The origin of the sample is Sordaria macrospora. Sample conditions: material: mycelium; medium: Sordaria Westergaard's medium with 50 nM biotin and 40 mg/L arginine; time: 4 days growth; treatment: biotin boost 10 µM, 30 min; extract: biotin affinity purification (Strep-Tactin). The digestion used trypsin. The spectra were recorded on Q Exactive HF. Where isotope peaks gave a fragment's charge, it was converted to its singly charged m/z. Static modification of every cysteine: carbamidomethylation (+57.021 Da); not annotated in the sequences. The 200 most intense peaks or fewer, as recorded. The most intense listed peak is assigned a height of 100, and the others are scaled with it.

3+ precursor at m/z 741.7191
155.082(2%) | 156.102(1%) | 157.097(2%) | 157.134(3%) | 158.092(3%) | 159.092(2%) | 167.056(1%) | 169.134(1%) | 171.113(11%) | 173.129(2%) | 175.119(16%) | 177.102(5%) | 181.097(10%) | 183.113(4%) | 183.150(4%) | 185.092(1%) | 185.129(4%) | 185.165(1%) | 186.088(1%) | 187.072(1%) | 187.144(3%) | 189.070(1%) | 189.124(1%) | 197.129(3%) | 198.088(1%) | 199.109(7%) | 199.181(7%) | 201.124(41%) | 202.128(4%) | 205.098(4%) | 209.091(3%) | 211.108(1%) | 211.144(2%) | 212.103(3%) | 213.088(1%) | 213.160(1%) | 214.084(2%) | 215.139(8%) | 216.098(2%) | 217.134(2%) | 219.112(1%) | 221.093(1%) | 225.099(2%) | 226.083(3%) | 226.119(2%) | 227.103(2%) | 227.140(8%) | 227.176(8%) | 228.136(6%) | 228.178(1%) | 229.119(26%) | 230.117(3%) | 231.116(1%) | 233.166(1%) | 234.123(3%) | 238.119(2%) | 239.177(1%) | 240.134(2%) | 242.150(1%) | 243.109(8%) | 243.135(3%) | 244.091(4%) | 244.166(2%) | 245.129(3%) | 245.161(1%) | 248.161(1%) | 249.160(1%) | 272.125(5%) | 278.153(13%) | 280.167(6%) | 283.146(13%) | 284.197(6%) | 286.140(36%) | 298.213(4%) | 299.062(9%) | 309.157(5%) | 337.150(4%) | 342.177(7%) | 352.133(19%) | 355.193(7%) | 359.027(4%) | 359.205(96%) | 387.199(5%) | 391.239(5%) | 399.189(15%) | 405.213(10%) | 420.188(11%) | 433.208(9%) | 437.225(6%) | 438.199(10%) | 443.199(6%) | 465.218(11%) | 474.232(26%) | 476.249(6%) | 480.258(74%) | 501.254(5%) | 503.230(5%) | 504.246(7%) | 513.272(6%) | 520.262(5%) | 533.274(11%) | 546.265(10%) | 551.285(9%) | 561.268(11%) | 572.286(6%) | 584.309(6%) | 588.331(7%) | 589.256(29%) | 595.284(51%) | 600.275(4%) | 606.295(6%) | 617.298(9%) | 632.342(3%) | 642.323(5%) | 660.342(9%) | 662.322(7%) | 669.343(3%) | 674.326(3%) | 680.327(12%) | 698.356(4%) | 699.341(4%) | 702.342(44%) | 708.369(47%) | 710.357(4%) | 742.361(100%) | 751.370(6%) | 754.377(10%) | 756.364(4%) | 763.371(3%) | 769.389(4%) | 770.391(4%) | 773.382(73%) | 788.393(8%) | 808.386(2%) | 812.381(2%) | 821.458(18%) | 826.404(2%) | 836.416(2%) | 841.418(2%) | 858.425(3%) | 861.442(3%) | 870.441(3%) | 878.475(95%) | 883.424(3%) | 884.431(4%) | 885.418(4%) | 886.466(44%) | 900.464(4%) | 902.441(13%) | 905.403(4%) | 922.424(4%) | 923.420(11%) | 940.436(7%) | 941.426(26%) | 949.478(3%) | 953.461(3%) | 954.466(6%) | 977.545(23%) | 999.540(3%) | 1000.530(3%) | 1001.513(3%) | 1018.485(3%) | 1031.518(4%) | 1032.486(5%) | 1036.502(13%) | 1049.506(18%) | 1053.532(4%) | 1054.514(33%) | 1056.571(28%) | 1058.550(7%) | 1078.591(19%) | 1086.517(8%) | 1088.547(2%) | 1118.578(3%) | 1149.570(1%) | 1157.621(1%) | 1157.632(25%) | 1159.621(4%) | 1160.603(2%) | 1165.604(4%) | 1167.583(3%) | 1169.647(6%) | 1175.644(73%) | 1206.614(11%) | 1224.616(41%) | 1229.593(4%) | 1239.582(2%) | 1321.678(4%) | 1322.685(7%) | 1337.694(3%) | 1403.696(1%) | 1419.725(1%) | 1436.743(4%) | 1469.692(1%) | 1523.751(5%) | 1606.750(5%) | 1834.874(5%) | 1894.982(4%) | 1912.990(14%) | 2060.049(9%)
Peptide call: Q(deam)PGATLEAGDILGILALDDPSR, probability 90%
PTMs: deamidation on Q1 | Mass error: -3.4 ppm | Matched intensity: 33% | Cleavages seen: 13 of 21 | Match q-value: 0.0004 | Protein match: Biotin carboxylase (SMACR_09567, A0A8S8ZG96) | Protein positions: 745-766 | Precursor neutral mass: 2222.135 Da
Peak labels:
158.092	y1-NH3
175.119	y1
199.109	a2
209.091	b2-H2O
226.119	int. PGA
227.103	b2
244.091	int. AGD
284.197	int. ILG
286.140	int. GDI
298.213	int. ILA
337.150	b4-H2O
342.177	y3-NH3
359.205	y3
387.199	y7^2
438.199	b5-H2O
474.232	y4
551.285	b6-H2O
589.256	y5
680.327	b7-H2O
702.342	y6
751.370	b8-H2O
756.364	y7-NH3
773.382	y7
808.386	b9-H2O
826.404	b9
886.466	y8
923.420	b10-H2O
941.426	b10
999.540	y9
1036.502	b11-H2O
1054.514	b11
1056.571	y10
1149.570	b12-H2O
1167.583	b12
1169.647	y11
1206.614	b13-H2O
1224.616	b13
1337.694	b14